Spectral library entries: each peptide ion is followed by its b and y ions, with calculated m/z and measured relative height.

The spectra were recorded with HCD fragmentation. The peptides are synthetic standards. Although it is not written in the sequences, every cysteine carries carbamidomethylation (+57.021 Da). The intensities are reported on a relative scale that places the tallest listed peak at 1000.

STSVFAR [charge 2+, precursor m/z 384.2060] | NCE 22
175.119,55 [y1]
189.087,256 [b2]
246.156,42 [y2]
246.650,5 [y4^2]
276.119,16 [b3]
290.166,17 [y5^2]
340.690,33 [y6^2]
393.224,358 [y3]
492.293,168 [y4]
579.325,1000 [y5]
680.373,32 [y6]

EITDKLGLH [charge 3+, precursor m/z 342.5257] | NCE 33
156.077,1000 [y1]
269.161,94 [y2]
284.184,50 [y5^2]
326.182,200 [y3]
341.698,42 [y6^2]
392.222,45 [y7^2]
439.266,247 [y4]
567.361,64 [y5]
682.388,42 [y6]

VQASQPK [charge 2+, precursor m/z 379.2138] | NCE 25
147.113,58 [y1]
228.134,314 [b2]
244.166,270 [y2]
299.171,17 [b3]
329.680,92 [y6^2]
459.256,94 [y4]
530.293,1000 [y5]
658.352,450 [y6]

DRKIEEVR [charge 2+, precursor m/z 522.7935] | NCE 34
175.119,427 [y1]
257.161,5 [b4^2]
272.135,12 [b2]
274.187,21 [y2]
400.230,10 [b3]
465.280,1000 [y7^2]
513.314,15 [b4]
773.452,6 [y6]
870.468,90 [b7]